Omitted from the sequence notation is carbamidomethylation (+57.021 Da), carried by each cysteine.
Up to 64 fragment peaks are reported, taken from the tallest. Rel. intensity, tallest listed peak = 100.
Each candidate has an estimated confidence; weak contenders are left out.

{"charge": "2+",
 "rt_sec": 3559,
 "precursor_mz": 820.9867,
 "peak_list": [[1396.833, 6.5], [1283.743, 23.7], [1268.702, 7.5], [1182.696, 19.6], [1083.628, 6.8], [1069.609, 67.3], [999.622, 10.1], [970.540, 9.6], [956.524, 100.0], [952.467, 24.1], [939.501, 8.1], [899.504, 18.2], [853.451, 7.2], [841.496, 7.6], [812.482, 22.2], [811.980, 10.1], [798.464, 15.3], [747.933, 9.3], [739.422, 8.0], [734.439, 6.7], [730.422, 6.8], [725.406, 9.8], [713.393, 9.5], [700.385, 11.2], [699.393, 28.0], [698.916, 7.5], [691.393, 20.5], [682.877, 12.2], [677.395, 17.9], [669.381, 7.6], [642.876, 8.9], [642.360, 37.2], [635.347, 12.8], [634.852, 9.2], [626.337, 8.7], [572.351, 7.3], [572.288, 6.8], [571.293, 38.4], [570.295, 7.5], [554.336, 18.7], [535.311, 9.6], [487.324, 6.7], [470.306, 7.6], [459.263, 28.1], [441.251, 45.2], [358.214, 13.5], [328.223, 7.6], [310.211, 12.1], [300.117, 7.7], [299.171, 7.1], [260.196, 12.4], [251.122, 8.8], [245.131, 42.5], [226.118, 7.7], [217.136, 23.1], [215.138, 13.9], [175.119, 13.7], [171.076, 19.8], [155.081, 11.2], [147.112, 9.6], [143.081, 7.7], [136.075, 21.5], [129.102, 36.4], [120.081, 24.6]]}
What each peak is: [(147.112, "y1 +K"), (260.196, "y2 +L"), (487.324, "y4 +NI"), (999.622, "y9"), (642.876, "y12^2 +LGD"), (470.306, "b4"), (642.360, "b6 +GD"), (713.393, "b7 +A"), (841.496, "b8 +K"), (970.540, "b9 +E"), (1083.628, "b10 +L"), (1268.702, "b12 +AN"), (634.852, "b12^2"), (691.393, "b13^2 +I"), (747.933, "b14^2 +L"), (129.102, "y1-H2O"), (626.337, "b12-NH3^2"), (682.877, "b13-NH3^2"), (739.422, "b14-NH3^2"), (811.980, "parent-H2O^2"), (812.482, "parent-NH3^2"), (299.171, "internal LAN")]
Possible peptides:
1. SRLLGDAKELANILK 99%
Modified residues: none | Elemental formula: C72H129N21O22 | Monoisotopic mass: 1639.9621 Da | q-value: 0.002 | Residues whose order the peaks leave open: S1-L3, G5-D6

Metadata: The specimen is from Homo sapiens. Conditions of this sample: material: healthy skin; clinical group: healthy volunteer. Cleaved with trypsin. Measured on Q Exactive (HCD).